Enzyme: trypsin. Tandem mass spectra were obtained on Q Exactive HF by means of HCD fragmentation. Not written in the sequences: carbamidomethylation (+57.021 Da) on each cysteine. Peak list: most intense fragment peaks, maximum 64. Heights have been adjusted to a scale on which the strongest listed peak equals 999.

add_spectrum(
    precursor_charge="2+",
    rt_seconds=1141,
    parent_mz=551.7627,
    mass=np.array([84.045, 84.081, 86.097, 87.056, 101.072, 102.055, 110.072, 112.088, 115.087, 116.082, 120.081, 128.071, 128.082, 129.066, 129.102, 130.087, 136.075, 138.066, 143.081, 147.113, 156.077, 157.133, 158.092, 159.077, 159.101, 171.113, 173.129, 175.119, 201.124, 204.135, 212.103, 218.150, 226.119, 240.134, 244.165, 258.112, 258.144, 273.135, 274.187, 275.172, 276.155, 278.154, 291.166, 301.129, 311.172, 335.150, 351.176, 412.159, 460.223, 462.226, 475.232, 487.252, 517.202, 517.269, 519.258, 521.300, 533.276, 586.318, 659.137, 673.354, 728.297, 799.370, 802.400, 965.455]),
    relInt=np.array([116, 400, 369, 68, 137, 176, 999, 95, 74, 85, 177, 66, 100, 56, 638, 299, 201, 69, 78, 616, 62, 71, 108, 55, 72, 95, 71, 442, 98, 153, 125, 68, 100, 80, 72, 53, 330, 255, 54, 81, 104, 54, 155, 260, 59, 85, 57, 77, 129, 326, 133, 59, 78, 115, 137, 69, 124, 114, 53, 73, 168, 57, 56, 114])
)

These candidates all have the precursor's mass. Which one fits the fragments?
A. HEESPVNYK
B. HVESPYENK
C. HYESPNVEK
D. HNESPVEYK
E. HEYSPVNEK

C, which is HYESPNVEK. Matched b and y ions by option: 2 for A, 2 for B, 9 for C, 2 for D and 6 for E.

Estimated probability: 0.99
Labelled peaks: y1 = 147.113, y2 = 276.155, y5 = 586.318, y6 = 673.354, y7 = 802.400, y8 = 965.455, b2 = 301.129, b4 = 517.202, b6 = 728.297, y1-H2O = 129.102, y1-NH3 = 130.087, y2-H2O = 258.144, b3-H2O = 412.159, a2 = 273.135, int PNV = 311.172, immonium E-H2O = 84.045, immonium K-NH3 = 84.081, immonium N = 87.056, immonium E = 102.055, immonium H = 110.072, immonium Y = 136.075